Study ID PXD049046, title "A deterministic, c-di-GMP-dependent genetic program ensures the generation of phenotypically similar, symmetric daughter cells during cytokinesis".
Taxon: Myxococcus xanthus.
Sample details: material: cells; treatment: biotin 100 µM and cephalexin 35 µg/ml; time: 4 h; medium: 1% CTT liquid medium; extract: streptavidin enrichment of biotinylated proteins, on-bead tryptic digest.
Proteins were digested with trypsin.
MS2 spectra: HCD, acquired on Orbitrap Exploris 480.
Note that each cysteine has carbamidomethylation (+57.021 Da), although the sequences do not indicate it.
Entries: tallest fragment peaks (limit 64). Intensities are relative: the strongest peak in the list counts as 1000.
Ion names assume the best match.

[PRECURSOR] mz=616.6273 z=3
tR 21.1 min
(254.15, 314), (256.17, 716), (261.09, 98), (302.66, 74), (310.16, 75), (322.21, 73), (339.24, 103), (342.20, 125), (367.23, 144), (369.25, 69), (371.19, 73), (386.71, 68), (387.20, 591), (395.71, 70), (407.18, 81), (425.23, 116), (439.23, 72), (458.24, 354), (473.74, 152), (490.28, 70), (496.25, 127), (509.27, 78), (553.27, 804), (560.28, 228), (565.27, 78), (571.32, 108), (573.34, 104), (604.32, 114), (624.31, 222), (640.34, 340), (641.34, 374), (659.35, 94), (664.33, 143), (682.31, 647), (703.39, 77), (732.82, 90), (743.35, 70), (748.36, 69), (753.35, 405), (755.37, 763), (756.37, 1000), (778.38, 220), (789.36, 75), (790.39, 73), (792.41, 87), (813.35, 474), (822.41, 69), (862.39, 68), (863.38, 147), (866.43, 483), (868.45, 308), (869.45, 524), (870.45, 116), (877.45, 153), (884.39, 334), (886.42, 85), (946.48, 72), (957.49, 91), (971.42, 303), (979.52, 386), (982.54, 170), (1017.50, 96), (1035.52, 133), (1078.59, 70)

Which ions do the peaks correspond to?
407.18 y7++; 439.23 b9++; 473.74 b10-H2O++; 490.28 int. PGHVV; 496.25 y4; 509.27 b11-H2O++; 553.27 y5; 565.27 b6; 604.32 int. PGHVVN; 682.31 y6; 778.38 b8; 813.35 y7; 877.45 b9; 884.39 y8; 946.48 b10-H2O; 971.42 y9; 1017.50 b11-H2O; 1035.52 b11

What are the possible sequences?
1. SSPGHVVNVSAMEGSFSR	99%
Probably co-isolated: GPVLLEANTYR/2 at m/z 616.83, with 254.15 b3; 367.23 b4; 624.31 y5; 753.35 y6; 866.43 y7; 979.52 y8; 1078.59 y9